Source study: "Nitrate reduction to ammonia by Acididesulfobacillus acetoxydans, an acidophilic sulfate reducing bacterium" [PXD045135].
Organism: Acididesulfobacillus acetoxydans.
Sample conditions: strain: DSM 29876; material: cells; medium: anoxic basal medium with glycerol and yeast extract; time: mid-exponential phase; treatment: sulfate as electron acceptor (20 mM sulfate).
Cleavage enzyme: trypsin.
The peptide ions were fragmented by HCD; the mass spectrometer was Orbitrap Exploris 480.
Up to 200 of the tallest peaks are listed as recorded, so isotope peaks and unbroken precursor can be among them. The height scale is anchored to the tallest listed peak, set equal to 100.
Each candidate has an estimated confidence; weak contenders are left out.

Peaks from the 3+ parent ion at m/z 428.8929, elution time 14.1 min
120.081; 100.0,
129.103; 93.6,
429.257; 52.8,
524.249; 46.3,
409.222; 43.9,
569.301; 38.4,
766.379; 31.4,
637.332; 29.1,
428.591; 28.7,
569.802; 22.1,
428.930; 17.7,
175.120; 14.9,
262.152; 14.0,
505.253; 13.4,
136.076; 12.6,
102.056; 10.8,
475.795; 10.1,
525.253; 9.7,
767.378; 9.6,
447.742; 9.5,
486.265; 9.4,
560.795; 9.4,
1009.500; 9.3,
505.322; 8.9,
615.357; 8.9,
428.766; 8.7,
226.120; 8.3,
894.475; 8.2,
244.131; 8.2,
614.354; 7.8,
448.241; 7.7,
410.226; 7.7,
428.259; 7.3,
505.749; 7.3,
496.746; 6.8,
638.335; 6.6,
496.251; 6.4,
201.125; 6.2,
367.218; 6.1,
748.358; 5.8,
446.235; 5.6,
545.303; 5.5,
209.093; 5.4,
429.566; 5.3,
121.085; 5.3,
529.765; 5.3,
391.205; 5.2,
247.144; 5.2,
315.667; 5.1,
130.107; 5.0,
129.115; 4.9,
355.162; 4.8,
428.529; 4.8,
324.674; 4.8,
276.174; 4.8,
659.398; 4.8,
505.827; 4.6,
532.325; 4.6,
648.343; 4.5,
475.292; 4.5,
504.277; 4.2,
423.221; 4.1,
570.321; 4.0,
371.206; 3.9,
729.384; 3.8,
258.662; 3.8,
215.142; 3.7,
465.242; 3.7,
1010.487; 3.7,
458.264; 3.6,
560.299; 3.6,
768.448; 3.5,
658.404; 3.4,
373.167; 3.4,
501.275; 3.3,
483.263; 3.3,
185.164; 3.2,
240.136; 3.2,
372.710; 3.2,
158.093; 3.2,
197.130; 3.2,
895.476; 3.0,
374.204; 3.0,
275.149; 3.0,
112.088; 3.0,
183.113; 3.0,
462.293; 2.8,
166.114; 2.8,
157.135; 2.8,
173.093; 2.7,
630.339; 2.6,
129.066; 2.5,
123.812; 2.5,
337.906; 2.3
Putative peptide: FKDKELDFSR (almost certain, 99%)
Modified residues: none
Calculated mass: 1283.6510 Da
Backbone bonds with an ion: 9 of 9
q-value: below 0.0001
From protein: Periplasmic oligopeptide-binding protein (DEACI_1014, A0A8S0WWL1)
Protein positions: 285-294
Taxon: Acididesulfobacillus acetoxydans
Neutral mass: 1283.657 Da
Peak assignments: y1 175.120, y2 262.152, y3 409.222, y4 524.249, y5 637.332, y6 766.379, y7 894.475, y7 2+ 447.742, y8 1009.500, y8 2+ 505.253, y9 2+ 569.301, b2 276.174, b5 648.343, b5 2+ 324.674, y1-NH3 158.093, y3-H2O 391.205, y6-H2O 748.358, y8-H2O 2+ 496.251, y8-NH3 2+ 496.746, y9-H2O 2+ 560.299, y9-NH3 2+ 560.795, b5-H2O 630.339, b5-H2O 2+ 315.667, parent-NH3 3+ 423.221, internal KD 244.131, imm E 102.056, imm R-NH3 112.088, imm F 120.081, imm R 129.115, imm F M+1 121.085, y3 M+1 410.226, y7 2+ M+1 448.241, y4 M+1 525.253, y9 2+ M+1 569.802, y5 M+1 638.335, y6 M+1 767.378, y7 M+1 895.476